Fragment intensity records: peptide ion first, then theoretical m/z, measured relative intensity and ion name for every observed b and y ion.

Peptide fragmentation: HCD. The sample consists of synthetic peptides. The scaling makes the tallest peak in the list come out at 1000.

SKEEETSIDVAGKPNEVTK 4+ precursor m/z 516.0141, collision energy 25
147.1128  42 (y1)
173.0921  18 (b3^2)
216.1343  8 (b2)
248.1605  20 (y2)
344.1872  9 (y6^2)
347.2289  13 (y3)
348.2012  39 (y10^3)
386.5435  20 (y11^3)
396.1745  12 (b7^2)
424.2382  47 (y12^3)
436.7455  156 (y8^2)
452.7166  24 (b8^2)
453.2489  13 (y13^3)
472.2640  547 (y9^2)
474.2195  17 (b4)
510.2300  129 (b9^2)
521.7982  340 (y10^2)
579.3117  1000 (y11^2)
603.2620  41 (b5)
605.2986  33 (b17^3)
635.8537  130 (y12^2)
679.3698  102 (y13^2)
687.3672  119 (y6)
687.8410  15 (b13^2)
704.3098  38 (b6)
729.8936  24 (y14^2)
791.3417  135 (b7)
872.4836  27 (y8)
904.4258  28 (b8)
943.5208  18 (y9)
1019.4528  45 (b9)

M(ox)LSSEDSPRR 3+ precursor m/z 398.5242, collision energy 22
175.1190  62 (y1)
258.1561  230 (y4^2)
261.1267  104 (b2)
315.6695  65 (y5^2)
380.1908  62 (y6^2)
423.7068  182 (y7^2)
467.2229  1000 (y8^2)
523.7649  220 (y9^2)

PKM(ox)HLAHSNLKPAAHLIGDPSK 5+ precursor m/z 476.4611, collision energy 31
147.1128  210 (y1)
226.1550  89 (b2)
234.1448  149 (y2)
255.6283  25 (b4^2)
312.1703  52 (b5^2)
331.1976  1000 (y3)
344.8396  32 (b9^3)
347.6889  39 (b6^2)
369.2049  41 (y11^3)
373.1904  17 (b3)
416.2184  75 (b7^2)
425.2326  49 (b11^3)
433.7402  51 (y8^2)
446.2245  47 (y4)
457.5836  27 (b12^3)
459.7343  30 (b8^2)
503.2460  267 (y5)
504.7773  30 (y10^2)
504.9417  49 (b14^3)
510.2493  27 (b4)
516.7558  329 (b9^2)
550.6279  423 (b15^3)
553.3036  448 (y11^2)
562.3091  52 (y16^3)
573.2979  257 (b10^2)
585.9882  40 (y17^3)
588.3226  131 (b16^3)
616.3301  286 (y6)
623.3334  33 (b5)
637.3453  56 (b11^2)
683.3668  119 (b19^3)
694.3705  20 (b6)
729.4141  105 (y7)
756.9088  22 (b14^2)
866.4730  22 (y8)
1105.6000  17 (y11)